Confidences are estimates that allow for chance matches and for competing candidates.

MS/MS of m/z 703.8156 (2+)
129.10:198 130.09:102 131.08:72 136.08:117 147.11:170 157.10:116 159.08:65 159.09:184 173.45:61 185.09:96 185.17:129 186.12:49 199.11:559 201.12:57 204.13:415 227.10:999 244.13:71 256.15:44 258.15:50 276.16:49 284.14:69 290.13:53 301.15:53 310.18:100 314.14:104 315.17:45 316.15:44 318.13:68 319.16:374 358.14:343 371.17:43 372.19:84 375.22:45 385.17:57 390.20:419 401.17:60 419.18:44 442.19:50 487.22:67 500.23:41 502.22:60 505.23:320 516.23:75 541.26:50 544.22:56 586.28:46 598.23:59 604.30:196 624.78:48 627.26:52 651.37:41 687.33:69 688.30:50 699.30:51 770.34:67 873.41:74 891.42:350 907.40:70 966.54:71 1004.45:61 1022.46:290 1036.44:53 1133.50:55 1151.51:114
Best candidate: ASPEMWTVDAN[Deamidated]GK (confident, 99%)
PTMs: deamidation on N11; Elemental formula: C60H91N15O22S; Calculated mass: 1405.6184 Da; Error: -1.2 ppm; Matched intensity: 80%; Bond coverage: 10 of 12; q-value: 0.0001; Source protein: Glutathione hydrolase proenzyme (ggt, D5REI2); Residues: 130-142; Residues whose order the peaks leave open: A1-S2, W6-T7
Annotation: int(PE) (227.10), int(PE-CO) (199.11), y4 (390.20), y2 (204.13), y3 (319.16), y8 (891.42), int(PEM) (358.14), y5 (505.23), y9 (1022.46), y1-H2O (129.10), y6 (604.30), immonium W (159.09), y1 (147.11), int(SP-CO) (157.10), y10 (1151.51), int(SPE) (314.14), y1-NH3 (130.09), int(SP) (185.09), y4-H2O (372.19), y8-H2O (873.41), a2 (131.08), y7-H2O (687.33), int(MW) (318.13), y5-H2O (487.22), b2 (159.08), y9-H2O (1004.45), int(VDAN[Deamidated]) (401.17), int(TV) (201.12), b4 (385.17), int(PEMW) (544.22), y10-H2O (1133.50), int(MW-CO) (290.13), y3-H2O (301.15), y2-H2O (186.12), y11(2+) (624.78), y6-H2O (586.28), int(MWT) (419.18), int(TVD) (316.15)

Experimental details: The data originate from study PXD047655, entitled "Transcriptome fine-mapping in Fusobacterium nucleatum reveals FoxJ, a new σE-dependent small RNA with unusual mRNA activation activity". Taxonomy: Fusobacterium nucleatum subsp. nucleatum ATCC 23726. Sample details: strain: ATCC 23726; material: cells; genome: NZ_CP028109.1. Digestion: trypsin. Acquisition details: instrument Orbitrap Fusion, fragmentation HCD.